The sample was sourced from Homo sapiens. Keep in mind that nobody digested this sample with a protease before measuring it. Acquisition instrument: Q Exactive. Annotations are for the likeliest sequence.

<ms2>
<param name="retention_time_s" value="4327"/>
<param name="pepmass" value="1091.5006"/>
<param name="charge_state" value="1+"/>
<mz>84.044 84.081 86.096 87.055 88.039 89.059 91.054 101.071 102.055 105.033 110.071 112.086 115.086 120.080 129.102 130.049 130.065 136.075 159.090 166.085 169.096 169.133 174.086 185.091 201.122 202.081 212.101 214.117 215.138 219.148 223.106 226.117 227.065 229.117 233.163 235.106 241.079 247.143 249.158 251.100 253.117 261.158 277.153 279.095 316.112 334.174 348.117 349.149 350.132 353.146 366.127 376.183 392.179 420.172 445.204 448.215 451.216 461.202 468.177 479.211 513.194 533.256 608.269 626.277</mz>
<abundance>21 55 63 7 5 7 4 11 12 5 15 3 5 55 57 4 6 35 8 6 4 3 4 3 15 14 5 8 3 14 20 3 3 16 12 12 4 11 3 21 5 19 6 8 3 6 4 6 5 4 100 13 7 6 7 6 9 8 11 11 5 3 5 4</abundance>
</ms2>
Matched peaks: y1 +F at 166.085, y2 +S at 253.117, b2 +SY at 251.100, b3 +D at 366.127, b4 +L at 479.211, b5 +F at 626.277, y2-H2O at 235.106, y3-H2O at 349.149, y4-H2O at 448.215, b4-H2O at 461.202, b5-H2O at 608.269, a2 at 223.106, a4 at 451.216, internal NS-CO at 174.086, internal DL-CO at 201.122, internal NS at 202.081, internal VN at 214.117, internal FV-CO at 219.148, internal DL at 229.117, internal LF-CO at 233.163, internal FV at 247.143, internal LF at 261.158, internal YD at 279.095, internal DLF at 376.183, internal YDL at 392.179, immonium L/I at 86.096, immonium N at 87.055, immonium D at 88.039, immonium F at 120.080, immonium Y at 136.075
Possible identities:
#1 SYDLFVNSF: 0.99
Modifications: none
Theoretical neutral mass: 1090.4971 Da
Precursor error: -3.5 ppm
Explained intensity: 63%
Bonds covered: 6 of 8
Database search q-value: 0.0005
Order not fixed by the main ion series: S1-Y2, V6-N7